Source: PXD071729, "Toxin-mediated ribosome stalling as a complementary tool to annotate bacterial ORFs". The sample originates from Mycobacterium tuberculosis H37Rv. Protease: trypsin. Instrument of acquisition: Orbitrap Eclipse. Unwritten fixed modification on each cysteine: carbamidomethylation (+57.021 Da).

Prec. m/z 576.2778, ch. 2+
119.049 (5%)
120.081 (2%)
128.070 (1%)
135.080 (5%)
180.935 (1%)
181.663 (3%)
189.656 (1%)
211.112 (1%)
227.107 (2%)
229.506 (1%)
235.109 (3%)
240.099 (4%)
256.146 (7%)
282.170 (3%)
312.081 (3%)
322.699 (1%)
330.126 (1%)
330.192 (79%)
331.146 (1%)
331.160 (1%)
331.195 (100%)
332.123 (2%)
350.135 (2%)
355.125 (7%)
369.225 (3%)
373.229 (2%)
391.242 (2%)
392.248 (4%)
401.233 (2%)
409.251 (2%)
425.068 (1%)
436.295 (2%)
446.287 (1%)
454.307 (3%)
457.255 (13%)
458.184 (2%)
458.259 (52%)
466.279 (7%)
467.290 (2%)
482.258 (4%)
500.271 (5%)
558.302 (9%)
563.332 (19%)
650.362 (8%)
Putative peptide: (pyro)-QQDFSPPPPR
Confidence in the match: 0.90
Alternative assignments: none close
Modifications: cyclisation to pyroglutamate on the N-terminus | Precursor mass error: +0.3 ppm | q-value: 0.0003 | From protein: Dihydroxy-acid dehydratase (ilvD, P9WKJ5) | Protein positions: 543-552 | Organism: Mycobacterium tuberculosis | Neutral mass: 1150.541 Da | Order taken from the database: Q1-Q2, P8-R10
Peaks accounted for: 369.225 -> y3 +PPR; 466.279 -> y4 +P; 563.332 -> y5 +P; 282.170 -> y5²⁺; 650.362 -> y6 +S; 240.099 -> b2 +(pyro)-QQ; 355.125 -> b3 +D; 120.081 -> imm(F)